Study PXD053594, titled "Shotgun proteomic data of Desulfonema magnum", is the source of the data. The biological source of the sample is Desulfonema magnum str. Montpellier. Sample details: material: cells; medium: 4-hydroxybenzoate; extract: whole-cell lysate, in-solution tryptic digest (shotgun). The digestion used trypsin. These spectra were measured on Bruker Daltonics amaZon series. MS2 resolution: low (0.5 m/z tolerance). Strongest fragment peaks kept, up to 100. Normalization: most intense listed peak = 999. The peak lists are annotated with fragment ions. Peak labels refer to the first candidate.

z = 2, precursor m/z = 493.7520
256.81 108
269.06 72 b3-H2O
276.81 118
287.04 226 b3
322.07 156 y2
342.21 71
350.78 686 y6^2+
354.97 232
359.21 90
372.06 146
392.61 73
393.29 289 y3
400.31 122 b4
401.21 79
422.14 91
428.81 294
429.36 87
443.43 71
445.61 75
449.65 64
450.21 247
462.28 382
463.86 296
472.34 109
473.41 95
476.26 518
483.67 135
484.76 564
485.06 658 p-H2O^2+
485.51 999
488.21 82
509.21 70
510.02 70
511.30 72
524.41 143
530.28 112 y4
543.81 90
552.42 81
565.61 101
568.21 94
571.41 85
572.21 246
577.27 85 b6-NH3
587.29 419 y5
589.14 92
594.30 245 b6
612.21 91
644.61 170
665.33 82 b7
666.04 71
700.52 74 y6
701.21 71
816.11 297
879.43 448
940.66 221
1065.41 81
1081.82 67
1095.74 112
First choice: GNDLGHAFR (99%)
Modified residues: none; Molecular formula: C42H63N15O13; Mass error: +16.7 ppm; Cleavages seen: 5 of 8; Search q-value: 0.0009; Species: Desulfonema magnum